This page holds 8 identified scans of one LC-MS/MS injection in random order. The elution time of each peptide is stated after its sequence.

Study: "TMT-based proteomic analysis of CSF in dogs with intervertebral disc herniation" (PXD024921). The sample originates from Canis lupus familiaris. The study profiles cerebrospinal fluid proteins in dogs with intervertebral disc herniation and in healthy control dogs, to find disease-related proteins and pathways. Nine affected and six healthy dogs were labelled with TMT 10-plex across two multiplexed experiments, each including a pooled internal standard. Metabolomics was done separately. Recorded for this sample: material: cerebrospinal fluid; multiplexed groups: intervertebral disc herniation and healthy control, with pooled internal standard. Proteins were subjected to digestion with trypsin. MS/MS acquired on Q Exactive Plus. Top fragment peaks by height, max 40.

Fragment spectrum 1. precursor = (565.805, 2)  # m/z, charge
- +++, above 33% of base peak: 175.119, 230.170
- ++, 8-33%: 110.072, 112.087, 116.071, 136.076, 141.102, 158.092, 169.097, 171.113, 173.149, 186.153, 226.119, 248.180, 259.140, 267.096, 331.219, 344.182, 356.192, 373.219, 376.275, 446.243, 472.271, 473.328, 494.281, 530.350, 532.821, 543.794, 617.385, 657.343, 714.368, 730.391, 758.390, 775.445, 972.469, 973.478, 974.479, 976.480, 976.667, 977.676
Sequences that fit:
- [+229.1629]-TYYTPTR [confident, 98%]
Matched peaks: Imm-R-NH3 112.09, Imm-Y 136.08, y1-NH3 158.09, y1 175.12, cleaved tag 230.17, y2-NH3 259.14, b1 331.22, y3-NH3 356.19, y3 373.22, b2 494.28, b3 657.34, a4 730.39, b4 758.39
Retention time: 50.4 min

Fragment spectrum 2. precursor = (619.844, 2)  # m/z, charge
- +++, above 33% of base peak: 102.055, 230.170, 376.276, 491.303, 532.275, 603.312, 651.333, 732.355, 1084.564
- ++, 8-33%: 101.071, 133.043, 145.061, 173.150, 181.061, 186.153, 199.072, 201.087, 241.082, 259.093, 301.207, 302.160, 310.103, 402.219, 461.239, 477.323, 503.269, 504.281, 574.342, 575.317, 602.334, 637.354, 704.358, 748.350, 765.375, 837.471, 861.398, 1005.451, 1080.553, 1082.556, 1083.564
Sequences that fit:
- [+229.1629]-GDTVC[+57.0215]TK[+229.1629] [confident, 99%]
Matched peaks: Imm-C(cam) 133.04, cleaved tag 230.17, y1 376.28, b2 402.22, y2 477.32, b3 503.27, a4 574.34, b4 602.33, y3 637.35, y5 837.47
Retention time: 45.7 min

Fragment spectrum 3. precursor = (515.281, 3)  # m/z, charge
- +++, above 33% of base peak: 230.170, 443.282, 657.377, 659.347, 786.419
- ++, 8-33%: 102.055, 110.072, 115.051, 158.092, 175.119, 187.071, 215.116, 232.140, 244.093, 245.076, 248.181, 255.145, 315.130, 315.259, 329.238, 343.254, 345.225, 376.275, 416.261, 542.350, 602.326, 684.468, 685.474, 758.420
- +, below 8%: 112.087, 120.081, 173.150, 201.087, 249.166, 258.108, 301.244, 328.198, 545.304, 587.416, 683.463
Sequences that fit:
- [+229.1629]-VNVDEVGGEALGR [confident, 99%]
Matched peaks: Imm-E 102.06, Imm-R-NH3 112.09, GG internal 115.05, y1-NH3 158.09, y1 175.12, GE internal 187.07, EA internal 201.09, y2-NH3 215.12, cleaved tag 230.17, y2 232.14, GGE internal 244.09, DE internal 245.08, GEA internal 258.11, a1 301.24, GGEA internal 315.13, y3-NH3 328.20, b1 329.24, y3 345.23, y4 416.26, b2 443.28, b3 542.35, y5 545.30, y6 602.33, b4 657.38, y7 659.35, y8 758.42, b5 786.42
Retention time: 69.4 min

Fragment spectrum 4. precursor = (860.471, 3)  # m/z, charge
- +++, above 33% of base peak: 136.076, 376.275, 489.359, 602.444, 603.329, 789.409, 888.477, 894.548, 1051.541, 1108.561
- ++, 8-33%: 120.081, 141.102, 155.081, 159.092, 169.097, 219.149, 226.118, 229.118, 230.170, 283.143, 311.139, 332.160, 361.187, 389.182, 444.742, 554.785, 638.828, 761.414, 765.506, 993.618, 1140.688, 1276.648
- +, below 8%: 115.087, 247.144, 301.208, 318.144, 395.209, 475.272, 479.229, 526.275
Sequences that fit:
- [+229.1629]-ASSQWVYGPAYFVEYLIK[+229.1629] [confident, 99%]
Matched peaks: Imm-F 120.08, Imm-Y 136.08, PA-CO internal 141.10, GP internal 155.08, Imm-W 159.09, PA internal 169.10, FV-CO internal 219.15, GPA internal 226.12, VE internal 229.12, cleaved tag 230.17, FV internal 247.14, YF-CO internal 283.14, b1 301.21, YF internal 311.14, YGP internal 318.14, PAY internal 332.16, y1 376.28, YGPA internal 389.18, b3 475.27, PAYF internal 479.23, y2 489.36, y3 602.44, b4 603.33, a5 761.41, y4 765.51, b5 789.41, b6 888.48, y5 894.55, y6 993.62, b7 1051.54, b8 1108.56, y7 1140.69, b10 1276.65
Retention time: 118.7 min

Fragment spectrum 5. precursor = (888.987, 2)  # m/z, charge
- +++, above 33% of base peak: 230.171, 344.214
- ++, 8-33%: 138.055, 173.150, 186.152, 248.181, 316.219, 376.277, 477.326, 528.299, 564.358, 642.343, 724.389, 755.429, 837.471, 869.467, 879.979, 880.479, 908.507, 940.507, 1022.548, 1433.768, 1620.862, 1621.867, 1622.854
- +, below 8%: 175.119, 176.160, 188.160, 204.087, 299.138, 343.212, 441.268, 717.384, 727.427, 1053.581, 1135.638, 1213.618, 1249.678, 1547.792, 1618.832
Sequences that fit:
- [+229.1629]-NPSNLNALC[+57.0215]STK[+229.1629] [confident, 99%]
Matched peaks: cleaved tag 230.17, PSN internal 299.14, a1 316.22, b1 344.21, y1 376.28, b2 441.27, y2 477.33, b3 528.30, y3 564.36, b4 642.34, y11 2+ 717.38, y4 724.39, a5 727.43, b5 755.43, y5 837.47, b6 869.47, parent-H2O 2+ 879.98, parent-NH3 2+ 880.48, y6 908.51, b7 940.51, y7 1022.55, b8 1053.58, y8 1135.64, b9 1213.62, y9 1249.68, y11 1433.77
Retention time: 64.1 min

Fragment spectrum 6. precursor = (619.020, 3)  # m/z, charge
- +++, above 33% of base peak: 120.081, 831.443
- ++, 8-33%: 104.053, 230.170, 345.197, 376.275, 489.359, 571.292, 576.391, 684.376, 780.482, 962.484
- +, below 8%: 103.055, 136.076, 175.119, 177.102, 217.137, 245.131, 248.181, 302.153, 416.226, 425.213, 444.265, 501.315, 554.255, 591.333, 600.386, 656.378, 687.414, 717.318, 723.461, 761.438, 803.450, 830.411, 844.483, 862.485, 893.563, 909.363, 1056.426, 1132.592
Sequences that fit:
- [+229.1629]-DPELFMLGFSLK[+229.1629] [confident, 99%]
Matched peaks: Imm-M 104.05, Imm-F 120.08, ML-CO internal 217.14, cleaved tag 230.17, ML internal 245.13, MLG internal 302.15, b1 345.20, y1 376.28, y2 489.36, b3 571.29, y3 576.39, a4 656.38, b4 684.38, y4 723.46, y5 780.48, a5 803.45, b5 831.44, y6 893.56, b6 962.48, b8 1132.59
Retention time: 109.5 min

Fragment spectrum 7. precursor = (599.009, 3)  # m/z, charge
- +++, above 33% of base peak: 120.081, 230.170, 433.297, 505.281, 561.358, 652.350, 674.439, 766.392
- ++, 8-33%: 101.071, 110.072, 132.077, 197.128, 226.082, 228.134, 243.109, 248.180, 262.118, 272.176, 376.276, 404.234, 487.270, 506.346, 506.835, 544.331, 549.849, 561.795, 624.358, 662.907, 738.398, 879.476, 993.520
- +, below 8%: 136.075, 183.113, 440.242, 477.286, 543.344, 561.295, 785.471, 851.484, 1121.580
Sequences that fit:
- [+229.1629]-SSTFNLNQLQGK[+229.1629] [confident, 99%]
Matched peaks: Imm-Q 101.07, Imm-F 120.08, NL internal 228.13, cleaved tag 230.17, NQ internal 243.11, FN internal 262.12, y1 376.28, b2 404.23, y2 433.30, a3 477.29, b3-H2O 487.27, b3 505.28, y3-H2O 543.34, y3-NH3 544.33, y3 561.36, a4 624.36, b4 652.35, y4 674.44, a5 738.40, b5 766.39, y5-NH3 785.47, a6 851.48, b6 879.48, b7 993.52, b8 1121.58
Retention time: 74.8 min

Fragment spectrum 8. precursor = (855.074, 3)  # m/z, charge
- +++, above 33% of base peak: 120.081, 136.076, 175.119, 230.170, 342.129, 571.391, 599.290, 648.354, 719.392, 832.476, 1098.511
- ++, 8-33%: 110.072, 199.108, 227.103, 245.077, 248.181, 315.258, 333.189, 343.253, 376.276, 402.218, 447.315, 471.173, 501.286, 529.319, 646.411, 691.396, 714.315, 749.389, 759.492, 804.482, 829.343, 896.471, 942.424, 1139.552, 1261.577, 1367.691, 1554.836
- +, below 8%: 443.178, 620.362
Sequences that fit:
- [+229.1629]-GDVFALPEDEYGVIDDHEGTR [confident, 99%]
Matched peaks: Imm-H 110.07, Imm-F 120.08, Imm-Y 136.08, y1 175.12, PE-CO internal 199.11, PE internal 227.10, cleaved tag 230.17, ED internal 245.08, y3 333.19, PED internal 342.13, b2 402.22, PEDE internal 471.17, b3 501.29, y5 599.29, a4 620.36, b4 648.35, a5 691.40, y6 714.32, b5 719.39, a6 804.48, y7 829.34, b6 832.48, y8 942.42, y10 1098.51, y11 1261.58
Retention time: 91.3 min